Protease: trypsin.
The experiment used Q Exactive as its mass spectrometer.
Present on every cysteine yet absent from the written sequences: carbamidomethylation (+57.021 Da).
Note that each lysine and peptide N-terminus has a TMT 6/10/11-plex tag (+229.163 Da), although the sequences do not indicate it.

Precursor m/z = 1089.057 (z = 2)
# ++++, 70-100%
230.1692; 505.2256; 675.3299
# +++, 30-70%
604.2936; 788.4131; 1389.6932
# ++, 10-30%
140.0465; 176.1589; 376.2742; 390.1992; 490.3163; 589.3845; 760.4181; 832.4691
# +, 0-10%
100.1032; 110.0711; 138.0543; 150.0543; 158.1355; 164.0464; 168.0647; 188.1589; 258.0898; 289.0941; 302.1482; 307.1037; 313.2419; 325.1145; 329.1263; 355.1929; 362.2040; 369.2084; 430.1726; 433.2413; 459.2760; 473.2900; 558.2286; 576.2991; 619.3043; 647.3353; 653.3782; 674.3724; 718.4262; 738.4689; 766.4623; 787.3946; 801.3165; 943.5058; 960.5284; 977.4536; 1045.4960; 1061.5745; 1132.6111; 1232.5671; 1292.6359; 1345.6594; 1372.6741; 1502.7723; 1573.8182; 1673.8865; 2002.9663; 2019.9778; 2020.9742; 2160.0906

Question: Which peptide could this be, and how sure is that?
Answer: CDVALPCATQNEVNK (99%)

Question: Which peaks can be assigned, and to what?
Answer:
  230.17 intact tag
  258.09 PC internal
  329.13 PCA internal
  362.20 a1+
  376.27 y1+
  390.20 b1+
  430.17 PCAT internal
  473.29 y2-NH3+
  490.32 y2+
  505.23 b2+
  558.23 PCATQ internal
  576.30 a3+
  589.38 y3+
  604.29 b3+
  647.34 a4+
  675.33 b4+
  718.43 y4+
  760.42 a5+
  788.41 b5+
  832.47 y5+
  943.51 y6-NH3+
  960.53 y6+
  1045.50 b7+
  1061.57 y7+
  1132.61 y8+
  1292.64 y9+
  1372.67 y10-NH3+
  1389.69 y10+
  1502.77 y11+
  1573.82 y12+

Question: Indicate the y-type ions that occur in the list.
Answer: y1, y2, y3, y4, y5, y6, y7, y8, y9, y10, y11 and y12.

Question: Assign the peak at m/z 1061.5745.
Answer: m/z 1061.5745 = y7+; the last 7 residues (TQNEVNK), charge 1+.

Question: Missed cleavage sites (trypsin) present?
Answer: The peptide contains none.